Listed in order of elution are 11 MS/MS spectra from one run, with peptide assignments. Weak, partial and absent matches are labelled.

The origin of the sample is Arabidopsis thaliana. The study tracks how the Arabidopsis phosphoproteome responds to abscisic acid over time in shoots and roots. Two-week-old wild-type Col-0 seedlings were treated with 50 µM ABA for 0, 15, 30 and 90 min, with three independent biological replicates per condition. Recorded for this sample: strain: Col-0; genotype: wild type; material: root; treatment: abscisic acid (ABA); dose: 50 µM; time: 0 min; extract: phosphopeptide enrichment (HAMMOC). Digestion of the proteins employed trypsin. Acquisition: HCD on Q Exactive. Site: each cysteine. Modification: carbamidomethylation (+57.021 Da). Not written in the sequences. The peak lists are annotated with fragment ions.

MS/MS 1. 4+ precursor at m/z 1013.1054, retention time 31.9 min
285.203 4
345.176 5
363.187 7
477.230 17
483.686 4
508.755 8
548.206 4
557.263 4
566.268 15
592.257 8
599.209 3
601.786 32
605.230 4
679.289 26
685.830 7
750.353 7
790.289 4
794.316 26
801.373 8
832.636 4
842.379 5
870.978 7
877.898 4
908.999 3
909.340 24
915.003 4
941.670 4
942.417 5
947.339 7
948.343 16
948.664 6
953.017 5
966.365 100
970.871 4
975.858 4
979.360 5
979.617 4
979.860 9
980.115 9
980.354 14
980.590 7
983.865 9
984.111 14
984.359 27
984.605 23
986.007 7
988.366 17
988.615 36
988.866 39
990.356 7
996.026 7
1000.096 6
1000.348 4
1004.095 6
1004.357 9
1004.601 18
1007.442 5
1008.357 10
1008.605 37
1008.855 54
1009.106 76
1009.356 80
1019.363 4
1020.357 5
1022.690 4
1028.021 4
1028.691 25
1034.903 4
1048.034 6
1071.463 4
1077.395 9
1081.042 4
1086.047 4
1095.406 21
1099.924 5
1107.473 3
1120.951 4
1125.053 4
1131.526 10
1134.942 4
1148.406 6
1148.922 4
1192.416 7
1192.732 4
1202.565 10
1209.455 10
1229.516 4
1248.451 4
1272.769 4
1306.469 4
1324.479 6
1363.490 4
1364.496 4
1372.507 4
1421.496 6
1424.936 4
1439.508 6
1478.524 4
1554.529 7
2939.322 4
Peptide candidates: unassigned

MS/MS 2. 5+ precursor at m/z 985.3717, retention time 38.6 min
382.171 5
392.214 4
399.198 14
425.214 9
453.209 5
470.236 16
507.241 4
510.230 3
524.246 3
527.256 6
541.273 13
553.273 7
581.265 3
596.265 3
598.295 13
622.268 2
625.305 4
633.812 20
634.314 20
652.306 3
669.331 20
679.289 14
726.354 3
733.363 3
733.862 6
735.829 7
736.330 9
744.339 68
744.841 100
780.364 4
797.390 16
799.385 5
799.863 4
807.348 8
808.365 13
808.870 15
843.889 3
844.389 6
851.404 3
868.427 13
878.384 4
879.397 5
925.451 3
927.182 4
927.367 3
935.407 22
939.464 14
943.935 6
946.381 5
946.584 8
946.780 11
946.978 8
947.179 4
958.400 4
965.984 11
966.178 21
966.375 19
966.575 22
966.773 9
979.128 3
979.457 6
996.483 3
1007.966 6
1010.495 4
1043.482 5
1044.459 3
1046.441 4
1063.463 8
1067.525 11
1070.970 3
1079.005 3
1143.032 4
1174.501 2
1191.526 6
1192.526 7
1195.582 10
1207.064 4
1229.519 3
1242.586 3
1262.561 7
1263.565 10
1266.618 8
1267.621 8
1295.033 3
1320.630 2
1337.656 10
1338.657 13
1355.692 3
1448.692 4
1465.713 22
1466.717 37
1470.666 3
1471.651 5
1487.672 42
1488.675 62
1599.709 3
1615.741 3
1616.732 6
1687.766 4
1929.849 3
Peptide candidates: no peptide assigned

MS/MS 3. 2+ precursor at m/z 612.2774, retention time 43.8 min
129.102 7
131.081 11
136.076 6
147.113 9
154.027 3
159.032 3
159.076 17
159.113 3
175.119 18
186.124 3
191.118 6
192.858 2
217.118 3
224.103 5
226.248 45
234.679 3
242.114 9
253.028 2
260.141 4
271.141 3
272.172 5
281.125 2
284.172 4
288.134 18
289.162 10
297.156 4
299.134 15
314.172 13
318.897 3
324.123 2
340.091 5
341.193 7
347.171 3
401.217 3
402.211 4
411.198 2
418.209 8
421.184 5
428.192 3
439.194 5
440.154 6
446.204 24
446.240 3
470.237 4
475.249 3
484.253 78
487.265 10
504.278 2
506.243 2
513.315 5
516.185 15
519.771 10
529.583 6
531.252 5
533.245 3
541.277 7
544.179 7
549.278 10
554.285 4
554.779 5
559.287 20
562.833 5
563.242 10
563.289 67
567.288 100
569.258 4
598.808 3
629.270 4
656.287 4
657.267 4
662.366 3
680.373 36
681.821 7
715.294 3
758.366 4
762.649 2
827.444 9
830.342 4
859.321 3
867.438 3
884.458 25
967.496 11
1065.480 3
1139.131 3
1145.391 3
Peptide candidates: no reliable match

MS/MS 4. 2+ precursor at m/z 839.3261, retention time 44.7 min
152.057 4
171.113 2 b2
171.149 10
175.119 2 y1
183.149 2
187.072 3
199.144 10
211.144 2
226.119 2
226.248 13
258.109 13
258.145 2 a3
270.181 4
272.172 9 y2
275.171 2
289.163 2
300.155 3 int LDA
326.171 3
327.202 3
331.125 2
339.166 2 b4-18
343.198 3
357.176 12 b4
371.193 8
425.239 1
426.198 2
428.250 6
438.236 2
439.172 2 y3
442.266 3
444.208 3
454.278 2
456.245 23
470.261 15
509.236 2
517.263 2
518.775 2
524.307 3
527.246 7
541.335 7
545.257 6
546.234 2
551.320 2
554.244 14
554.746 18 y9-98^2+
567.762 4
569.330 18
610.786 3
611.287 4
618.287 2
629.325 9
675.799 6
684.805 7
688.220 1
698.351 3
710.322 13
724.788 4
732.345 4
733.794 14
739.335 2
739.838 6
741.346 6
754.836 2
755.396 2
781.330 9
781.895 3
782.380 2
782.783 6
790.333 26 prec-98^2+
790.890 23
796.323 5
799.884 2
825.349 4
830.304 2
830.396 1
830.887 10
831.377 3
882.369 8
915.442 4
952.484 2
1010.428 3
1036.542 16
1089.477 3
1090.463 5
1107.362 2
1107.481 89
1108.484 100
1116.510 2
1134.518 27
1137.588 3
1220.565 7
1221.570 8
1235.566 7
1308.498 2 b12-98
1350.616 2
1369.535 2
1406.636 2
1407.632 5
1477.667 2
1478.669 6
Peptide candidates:
1) GLDADDYDICTS[Phospho]PR - 0.50

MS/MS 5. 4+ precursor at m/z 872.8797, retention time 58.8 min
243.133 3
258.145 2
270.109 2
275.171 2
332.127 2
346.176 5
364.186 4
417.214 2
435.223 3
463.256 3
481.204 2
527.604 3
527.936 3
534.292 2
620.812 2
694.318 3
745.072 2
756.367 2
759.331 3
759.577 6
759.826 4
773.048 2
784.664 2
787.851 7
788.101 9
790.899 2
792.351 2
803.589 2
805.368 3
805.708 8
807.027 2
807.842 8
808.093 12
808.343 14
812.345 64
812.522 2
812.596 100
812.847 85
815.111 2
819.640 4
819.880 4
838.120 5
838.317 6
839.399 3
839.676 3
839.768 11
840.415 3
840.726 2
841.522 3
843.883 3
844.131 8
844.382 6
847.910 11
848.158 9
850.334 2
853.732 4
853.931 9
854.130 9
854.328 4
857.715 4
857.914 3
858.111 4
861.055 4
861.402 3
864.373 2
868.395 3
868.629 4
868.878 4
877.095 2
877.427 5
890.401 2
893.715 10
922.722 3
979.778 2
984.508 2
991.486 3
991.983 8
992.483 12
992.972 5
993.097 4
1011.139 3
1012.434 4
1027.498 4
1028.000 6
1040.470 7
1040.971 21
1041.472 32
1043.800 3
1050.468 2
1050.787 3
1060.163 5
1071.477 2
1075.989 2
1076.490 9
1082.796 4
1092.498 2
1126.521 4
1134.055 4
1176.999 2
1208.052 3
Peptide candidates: no reliable match

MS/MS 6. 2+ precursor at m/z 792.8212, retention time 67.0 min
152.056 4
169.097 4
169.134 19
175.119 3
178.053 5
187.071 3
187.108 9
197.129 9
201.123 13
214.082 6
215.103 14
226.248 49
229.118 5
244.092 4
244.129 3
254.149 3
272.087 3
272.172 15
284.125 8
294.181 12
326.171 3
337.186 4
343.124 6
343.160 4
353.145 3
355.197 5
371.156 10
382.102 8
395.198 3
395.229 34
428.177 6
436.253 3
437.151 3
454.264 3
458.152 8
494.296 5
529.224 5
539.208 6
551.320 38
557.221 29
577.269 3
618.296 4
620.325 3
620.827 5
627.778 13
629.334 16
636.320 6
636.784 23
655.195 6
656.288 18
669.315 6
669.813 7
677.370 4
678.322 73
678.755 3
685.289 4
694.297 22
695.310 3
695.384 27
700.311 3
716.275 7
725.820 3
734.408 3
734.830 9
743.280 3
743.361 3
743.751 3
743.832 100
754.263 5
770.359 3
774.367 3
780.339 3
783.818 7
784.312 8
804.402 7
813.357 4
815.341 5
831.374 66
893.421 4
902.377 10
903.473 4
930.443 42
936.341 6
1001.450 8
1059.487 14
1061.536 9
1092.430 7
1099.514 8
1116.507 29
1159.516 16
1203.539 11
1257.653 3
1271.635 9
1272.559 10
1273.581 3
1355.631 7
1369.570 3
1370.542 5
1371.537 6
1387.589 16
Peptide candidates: unassigned

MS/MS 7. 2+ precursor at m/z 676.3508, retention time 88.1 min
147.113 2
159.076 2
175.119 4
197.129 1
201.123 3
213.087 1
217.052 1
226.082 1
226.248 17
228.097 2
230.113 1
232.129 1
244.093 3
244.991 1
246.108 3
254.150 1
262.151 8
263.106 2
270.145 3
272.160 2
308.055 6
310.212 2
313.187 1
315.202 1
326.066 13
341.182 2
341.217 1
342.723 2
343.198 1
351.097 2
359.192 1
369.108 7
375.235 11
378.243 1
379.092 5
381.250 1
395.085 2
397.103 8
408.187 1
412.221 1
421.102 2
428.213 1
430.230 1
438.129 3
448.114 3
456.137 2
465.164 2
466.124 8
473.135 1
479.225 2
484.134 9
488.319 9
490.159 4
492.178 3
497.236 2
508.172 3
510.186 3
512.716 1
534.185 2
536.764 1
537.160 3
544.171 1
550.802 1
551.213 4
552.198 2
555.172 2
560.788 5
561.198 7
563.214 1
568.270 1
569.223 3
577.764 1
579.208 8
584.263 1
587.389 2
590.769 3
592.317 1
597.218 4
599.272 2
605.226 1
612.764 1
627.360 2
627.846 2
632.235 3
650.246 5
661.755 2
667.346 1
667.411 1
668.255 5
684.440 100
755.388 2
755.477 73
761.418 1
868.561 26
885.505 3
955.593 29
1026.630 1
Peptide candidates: no confident match

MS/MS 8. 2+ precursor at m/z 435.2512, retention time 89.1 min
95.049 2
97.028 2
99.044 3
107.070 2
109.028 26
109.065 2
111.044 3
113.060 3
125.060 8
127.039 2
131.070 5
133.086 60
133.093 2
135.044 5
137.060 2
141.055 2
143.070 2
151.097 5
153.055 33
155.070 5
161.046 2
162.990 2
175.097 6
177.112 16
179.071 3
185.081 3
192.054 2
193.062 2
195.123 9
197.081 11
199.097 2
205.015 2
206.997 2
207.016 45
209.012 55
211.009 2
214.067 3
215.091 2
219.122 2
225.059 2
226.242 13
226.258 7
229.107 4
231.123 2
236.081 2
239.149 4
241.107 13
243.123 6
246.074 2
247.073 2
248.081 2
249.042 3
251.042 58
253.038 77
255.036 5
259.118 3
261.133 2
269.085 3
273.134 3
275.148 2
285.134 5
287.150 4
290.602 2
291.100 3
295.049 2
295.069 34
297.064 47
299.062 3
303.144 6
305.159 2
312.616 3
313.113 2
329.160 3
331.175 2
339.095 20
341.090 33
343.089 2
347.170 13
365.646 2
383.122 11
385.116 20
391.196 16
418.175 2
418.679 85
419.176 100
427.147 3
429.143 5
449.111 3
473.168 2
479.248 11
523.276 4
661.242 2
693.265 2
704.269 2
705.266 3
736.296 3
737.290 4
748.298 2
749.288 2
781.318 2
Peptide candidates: no peptide assigned

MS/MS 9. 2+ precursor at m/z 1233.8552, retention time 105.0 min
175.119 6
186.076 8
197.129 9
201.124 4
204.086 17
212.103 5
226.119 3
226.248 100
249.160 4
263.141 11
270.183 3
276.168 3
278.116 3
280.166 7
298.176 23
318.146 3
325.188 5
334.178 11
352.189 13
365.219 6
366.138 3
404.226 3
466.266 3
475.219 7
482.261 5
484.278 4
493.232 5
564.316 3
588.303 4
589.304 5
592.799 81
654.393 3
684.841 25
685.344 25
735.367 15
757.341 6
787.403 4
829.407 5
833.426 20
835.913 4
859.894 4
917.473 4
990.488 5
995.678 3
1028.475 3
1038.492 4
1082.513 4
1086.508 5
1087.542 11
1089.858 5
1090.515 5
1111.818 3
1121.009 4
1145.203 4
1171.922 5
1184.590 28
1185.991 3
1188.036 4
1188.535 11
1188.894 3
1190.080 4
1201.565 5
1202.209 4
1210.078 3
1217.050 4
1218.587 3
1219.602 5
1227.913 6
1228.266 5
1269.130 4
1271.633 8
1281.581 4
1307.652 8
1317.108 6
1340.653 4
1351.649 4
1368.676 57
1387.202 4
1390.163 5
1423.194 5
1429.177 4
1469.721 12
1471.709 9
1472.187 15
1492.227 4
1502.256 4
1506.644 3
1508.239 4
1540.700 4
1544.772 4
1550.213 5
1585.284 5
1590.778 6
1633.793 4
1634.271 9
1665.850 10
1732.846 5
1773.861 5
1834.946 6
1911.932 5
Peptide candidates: none found

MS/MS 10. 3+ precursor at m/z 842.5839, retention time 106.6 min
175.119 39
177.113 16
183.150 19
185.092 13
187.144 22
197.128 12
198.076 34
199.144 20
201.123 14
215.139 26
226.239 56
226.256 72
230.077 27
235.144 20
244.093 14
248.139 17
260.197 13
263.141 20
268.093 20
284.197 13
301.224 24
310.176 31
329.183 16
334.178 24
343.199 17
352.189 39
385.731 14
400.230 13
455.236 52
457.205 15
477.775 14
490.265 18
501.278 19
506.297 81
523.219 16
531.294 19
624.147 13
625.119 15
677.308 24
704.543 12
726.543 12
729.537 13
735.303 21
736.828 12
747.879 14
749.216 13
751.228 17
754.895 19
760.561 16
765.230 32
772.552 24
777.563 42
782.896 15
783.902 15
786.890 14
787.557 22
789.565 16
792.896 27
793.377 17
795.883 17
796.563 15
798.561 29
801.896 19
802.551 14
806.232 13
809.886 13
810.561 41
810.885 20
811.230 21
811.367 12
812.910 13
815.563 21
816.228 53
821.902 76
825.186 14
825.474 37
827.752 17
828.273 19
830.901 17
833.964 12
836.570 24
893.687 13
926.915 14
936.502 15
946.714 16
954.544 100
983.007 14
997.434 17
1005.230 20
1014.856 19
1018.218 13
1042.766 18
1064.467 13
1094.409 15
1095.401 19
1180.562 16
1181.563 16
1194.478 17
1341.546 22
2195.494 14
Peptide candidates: no peptide assigned

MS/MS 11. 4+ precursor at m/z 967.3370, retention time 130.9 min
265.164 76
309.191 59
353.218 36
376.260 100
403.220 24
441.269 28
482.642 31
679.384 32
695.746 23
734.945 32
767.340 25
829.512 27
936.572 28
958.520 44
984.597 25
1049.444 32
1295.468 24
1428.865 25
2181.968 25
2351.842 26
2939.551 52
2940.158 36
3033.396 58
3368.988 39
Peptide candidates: no confident match